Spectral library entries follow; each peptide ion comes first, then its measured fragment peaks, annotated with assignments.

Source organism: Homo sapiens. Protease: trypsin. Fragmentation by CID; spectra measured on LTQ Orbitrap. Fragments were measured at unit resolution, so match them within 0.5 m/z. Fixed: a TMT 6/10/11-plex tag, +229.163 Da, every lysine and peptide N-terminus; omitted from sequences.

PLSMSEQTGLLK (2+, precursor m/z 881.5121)
376.2: 956 "y1"
412.5: 150
440.2: 381 "b2"
489.2: 406 "y2"
515.9: 114
527.2: 263 "b3"
602.4: 165 "y3"
630.1: 372
640.3: 196 "b4-H2O"
649.2: 141
658.3: 264 "b4"
659.3: 562 "y4"
712.9: 116
727.3: 207 "b5-H2O"
731.0: 144
745.3: 528 "b5"
748.3: 253
759.5: 145
760.4: 657 "y5"
762.1: 120
767.3: 172
774.2: 153
802.6: 279
829.8: 175
832.4: 171
842.9: 124
846.6: 159
848.9: 270
849.8: 220
856.3: 367 "b6-H2O"
858.0: 114
858.8: 525
859.9: 511
864.3: 145
870.2: 154
871.4: 199
872.7: 732 "parent-H2O²⁺"
874.1: 217
876.4: 116
898.1: 133
913.6: 142
926.1: 282
929.1: 111
937.7: 200
958.3: 122
959.2: 266
961.8: 129
983.2: 150
987.9: 119
995.4: 127
996.9: 133
1001.3: 225
1002.3: 391
1003.4: 381
1015.9: 145
1016.7: 149
1017.5: 222 "y7"
1026.2: 115
1027.1: 263
1029.0: 217
1035.2: 176
1056.1: 140
1065.5: 123
1074.0: 125
1075.4: 180
1103.5: 425 "b8"
1104.6: 717 "y8"
1105.6: 264 "y8 iso1"
1108.9: 356
1117.5: 125
1120.5: 131
1132.3: 267
1155.8: 153
1160.5: 470 "b9"
1167.8: 154
1169.9: 127
1217.2: 120
1235.8: 588 "y9"
1245.0: 113
1247.8: 139
1248.4: 155
1249.3: 146
1273.6: 728 "b10"
1274.6: 219 "b10 iso1"
1299.2: 142
1303.6: 116
1321.8: 162
1322.7: 716 "y10"
1386.6: 724 "b11"
1387.5: 438 "b11 iso1"
1403.9: 112
1532.8: 343
1560.7: 112
1568.5: 156
1585.8: 215
1586.8: 176
1603.8: 1000
1604.8: 641
1605.6: 148
1606.3: 142
Confidence in the match: 99%